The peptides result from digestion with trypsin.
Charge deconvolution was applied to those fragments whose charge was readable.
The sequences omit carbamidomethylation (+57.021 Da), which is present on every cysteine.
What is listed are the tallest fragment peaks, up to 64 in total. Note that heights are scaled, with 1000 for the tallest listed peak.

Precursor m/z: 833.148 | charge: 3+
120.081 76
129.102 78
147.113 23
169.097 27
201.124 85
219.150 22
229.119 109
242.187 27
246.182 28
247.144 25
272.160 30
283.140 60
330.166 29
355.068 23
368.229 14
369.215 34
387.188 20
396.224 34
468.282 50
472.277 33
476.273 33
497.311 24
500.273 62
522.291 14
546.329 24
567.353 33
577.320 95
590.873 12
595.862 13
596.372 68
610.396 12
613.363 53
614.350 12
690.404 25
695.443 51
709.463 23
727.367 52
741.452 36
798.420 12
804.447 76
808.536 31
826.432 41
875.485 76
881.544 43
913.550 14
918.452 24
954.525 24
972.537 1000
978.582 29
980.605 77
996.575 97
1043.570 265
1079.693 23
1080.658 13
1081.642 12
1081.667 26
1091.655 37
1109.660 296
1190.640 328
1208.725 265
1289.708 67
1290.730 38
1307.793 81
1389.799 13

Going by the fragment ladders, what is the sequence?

Precursor m/z 833.148 at 3+ works out to 2496.422 Da neutral mass.

With water plus a proton (19.018) as the starting point, the y ladder from the C-terminus reads:
y1 147.113: +128.095 = K
y2 246.182: +99.069 = V
y4 476.273: +230.091 = possibly E + T, or M + V
y5 577.320: +101.047 = T
y6 690.404: +113.084 = L/I
y7 804.447: +114.043 = N
y8 875.485: +71.038 = A
y9 972.537: +97.052 = P
y10 1043.570: +71.033 = A
y11 1190.640: +147.070 = F
y12 1289.708: +99.068 = V
Last y -> MH+ (whole peptide): 1207.72 = a gap (residues unknown)

b series | from N-terminus | start H+ (1.007):
b2 229.119: +228.112 = possibly D + L/I, or E + V, or M + P
b3 330.166: +101.047 = T
b4 387.188: +57.022 = G
b5 500.273: +113.085 = L/I
b6 613.363: +113.090 = L/I
b7 741.452: +128.089 = K
b? 996.575: +255.123 = a gap (residues unknown)
b? 1109.660: +113.085 = L/I
b? 1208.725: +99.065 = V
b? 1307.793: +99.068 = V

Sequence with mass gaps: [228.112]TGLLK[255.123]LVVFAPANLT[230.091]VK. Any L could be I.

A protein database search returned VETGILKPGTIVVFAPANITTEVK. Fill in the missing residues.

VE weighs 228.111, for the gap of 228.112.
PGT weighs 255.122, for the gap of 255.123.
TE weighs 230.090, for the gap of 230.091.
The peptide's calculated mass is 2496.420 Da.

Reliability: 99%
Fragment matches: 147.11 y1; 246.18 y2; 476.27 y4; 577.32 y5; 690.40 y6; 804.45 y7; 875.49 y8; 972.54 y9; 1043.57 y10; 522.29 y10 2+; 1190.64 y11; 1289.71 y12; 229.12 b2; 330.17 b3; 387.19 b4; 500.27 b5; 613.36 b6; 741.45 b7; 996.58 b10; 1109.66 b11; 1208.73 b12; 1307.79 b13; 129.10 y1-H2O; 954.53 y9-H2O; 1091.66 b11-H2O; 546.33 b11-H2O 2+; 595.86 b12-H2O 2+; 201.12 a2; 472.28 a5; 1081.67 a11; 169.10 internal-AP; 219.15 internal-VF-CO; 242.19 internal-LK; 247.14 internal-VF; 272.16 internal-TGI; 283.14 internal-PAN; 369.22 internal-PGTI; 396.22 internal-PANI; 468.28 internal-PGTIV; 567.35 internal-PGTIVV; 120.08 F immonium